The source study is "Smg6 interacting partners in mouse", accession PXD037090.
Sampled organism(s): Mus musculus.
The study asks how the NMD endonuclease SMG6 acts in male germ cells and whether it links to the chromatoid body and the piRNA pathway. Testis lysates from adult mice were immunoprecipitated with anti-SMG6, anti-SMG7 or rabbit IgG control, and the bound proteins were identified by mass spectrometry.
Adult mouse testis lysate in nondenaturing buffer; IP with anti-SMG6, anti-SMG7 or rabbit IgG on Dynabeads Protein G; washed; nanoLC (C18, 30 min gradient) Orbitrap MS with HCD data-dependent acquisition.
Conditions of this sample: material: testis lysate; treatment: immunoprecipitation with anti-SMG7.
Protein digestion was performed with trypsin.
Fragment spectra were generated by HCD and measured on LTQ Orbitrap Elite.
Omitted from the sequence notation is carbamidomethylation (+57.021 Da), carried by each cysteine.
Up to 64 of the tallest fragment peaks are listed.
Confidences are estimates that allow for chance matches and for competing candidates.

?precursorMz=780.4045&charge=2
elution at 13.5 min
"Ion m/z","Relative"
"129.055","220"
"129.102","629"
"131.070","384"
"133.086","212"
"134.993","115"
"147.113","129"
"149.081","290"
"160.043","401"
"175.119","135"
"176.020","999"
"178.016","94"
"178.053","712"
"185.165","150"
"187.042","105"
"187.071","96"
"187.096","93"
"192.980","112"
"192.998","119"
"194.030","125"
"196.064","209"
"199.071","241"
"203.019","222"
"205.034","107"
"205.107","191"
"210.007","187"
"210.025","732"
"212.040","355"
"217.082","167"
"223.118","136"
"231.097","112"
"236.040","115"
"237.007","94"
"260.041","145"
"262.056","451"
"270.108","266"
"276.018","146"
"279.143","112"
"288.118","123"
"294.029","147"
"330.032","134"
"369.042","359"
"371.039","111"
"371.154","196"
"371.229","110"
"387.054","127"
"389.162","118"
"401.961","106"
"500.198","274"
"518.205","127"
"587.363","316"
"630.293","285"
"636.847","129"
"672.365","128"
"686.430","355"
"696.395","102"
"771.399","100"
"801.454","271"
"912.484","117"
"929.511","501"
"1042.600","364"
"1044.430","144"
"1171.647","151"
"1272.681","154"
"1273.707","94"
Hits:
#1 DTATEIQDVGVQRK: 0.99
PTMs: none
Calculated monoisotopic mass: 1558.7951 Da
Mass error: -0.4 ppm
Share of listed intensity explained: 34%
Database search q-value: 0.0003
Taxon: Mus musculus
Order taken from the database: D1-T2, G10-R13
Peaks accounted for:
m/z 129.102: y1-H2O
m/z 147.113: y1
m/z 199.071: b2-H2O
m/z 217.082: b2
m/z 270.108: b3-H2O
m/z 288.118: b3
m/z 371.154: b4-H2O
m/z 389.162: b4
m/z 500.198: b5-H2O
m/z 518.205: b5
m/z 587.363: y5
m/z 636.847: y11++
m/z 672.365: y12++
m/z 686.430: y6
m/z 771.399: p-H2O++
m/z 801.454: y7
m/z 912.484: y8-NH3
m/z 929.511: y8
m/z 1042.600: y9
m/z 1171.647: y10
m/z 1272.681: y11